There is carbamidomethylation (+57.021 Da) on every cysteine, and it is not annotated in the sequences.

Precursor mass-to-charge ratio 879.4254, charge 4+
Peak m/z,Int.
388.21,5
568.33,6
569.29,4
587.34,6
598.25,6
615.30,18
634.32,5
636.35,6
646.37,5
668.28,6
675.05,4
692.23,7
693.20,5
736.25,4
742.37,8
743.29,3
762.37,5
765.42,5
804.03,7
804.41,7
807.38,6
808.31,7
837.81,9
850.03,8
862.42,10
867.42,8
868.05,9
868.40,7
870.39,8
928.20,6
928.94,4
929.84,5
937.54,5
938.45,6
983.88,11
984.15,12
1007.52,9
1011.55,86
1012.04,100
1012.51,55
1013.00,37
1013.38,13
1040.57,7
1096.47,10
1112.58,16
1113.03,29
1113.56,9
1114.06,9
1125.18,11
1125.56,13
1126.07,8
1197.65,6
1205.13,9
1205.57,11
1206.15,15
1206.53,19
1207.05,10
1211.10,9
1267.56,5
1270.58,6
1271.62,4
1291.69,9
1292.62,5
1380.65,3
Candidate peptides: {"VSPLGNPAMPMPVPMPTLAMVLPGM[Oxidation]EGMATAMMK": "15%", "VSPLGNPAMPMPVPMPTLAMVLPGMEGMATAM[Oxidation]MK": "15%", "VSPLGNPAMPMPVPMPTLAMVLPGMEGMATAMM[Oxidation]K": "15%", "VSPLGNPAMPMPVPMPTLAMVLPGMEGM[Oxidation]ATAMMK": "10%", "something unlisted": "45%"}
Fragment ions (first sequence):
587.34 → y11++
1270.58 → y12+
807.38 → y15++
1112.58 → y21++
568.33 → b6+
736.25 → b8+
867.42 → b9+
1291.69 → b13+
634.32 → y6-H2O+
765.42 → y7-H2O+
1271.62 → y12+ isotope
1292.62 → b13+ isotope

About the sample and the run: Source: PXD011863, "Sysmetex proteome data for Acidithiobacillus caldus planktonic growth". organism=Acidithiobacillus caldus. Recorded for this sample: material: planktonic cells. Peptides were produced with trypsin as the protease. Instrument used: LTQ Orbitrap Elite. The fragment scans are low resolution (about ±0.5 m/z).